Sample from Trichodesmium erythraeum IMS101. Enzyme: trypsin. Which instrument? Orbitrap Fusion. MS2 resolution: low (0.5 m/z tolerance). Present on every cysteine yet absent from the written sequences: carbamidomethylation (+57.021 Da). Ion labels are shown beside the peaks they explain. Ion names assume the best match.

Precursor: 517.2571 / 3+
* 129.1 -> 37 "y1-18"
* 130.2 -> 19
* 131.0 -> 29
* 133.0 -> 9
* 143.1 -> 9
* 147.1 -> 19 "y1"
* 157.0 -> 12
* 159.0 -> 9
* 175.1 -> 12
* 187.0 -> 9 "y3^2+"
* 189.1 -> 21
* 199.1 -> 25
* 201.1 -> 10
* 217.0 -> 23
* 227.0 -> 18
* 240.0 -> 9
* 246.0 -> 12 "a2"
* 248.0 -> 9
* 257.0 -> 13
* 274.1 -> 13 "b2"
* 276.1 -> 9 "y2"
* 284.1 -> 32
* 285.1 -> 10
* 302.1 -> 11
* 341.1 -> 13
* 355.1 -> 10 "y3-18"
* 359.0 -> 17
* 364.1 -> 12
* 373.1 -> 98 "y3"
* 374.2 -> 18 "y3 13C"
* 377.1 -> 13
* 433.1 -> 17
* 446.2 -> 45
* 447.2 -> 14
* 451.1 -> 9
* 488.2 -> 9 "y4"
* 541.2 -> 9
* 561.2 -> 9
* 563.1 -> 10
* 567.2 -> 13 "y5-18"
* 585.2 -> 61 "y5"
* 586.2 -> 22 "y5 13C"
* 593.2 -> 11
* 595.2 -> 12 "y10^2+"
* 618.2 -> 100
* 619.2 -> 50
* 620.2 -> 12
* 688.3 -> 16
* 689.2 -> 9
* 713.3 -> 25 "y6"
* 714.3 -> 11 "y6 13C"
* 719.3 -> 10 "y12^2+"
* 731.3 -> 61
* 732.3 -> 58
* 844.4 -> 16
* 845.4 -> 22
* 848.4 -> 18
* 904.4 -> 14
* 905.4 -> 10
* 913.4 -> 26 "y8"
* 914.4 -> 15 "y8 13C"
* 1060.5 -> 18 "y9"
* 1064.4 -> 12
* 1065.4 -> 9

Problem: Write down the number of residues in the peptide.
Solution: 13 residues.

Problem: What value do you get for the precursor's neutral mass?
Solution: Result 1548.749 Da; calc: (m/z − 1.00728) × 3.

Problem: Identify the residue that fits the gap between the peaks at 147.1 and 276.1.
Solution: The spacing of 129.0 matches glutamate (E), whose residue mass is 129.0.

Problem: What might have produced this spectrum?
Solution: LCSEFSIKPDPEK - very strong, 99%

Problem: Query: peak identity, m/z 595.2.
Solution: The ion y10^2+ gives the peak at m/z 595.2; it corresponds to the last 10 residues (EFSIKPDPEK), charge 2+.

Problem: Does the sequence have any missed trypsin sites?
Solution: Count: 0.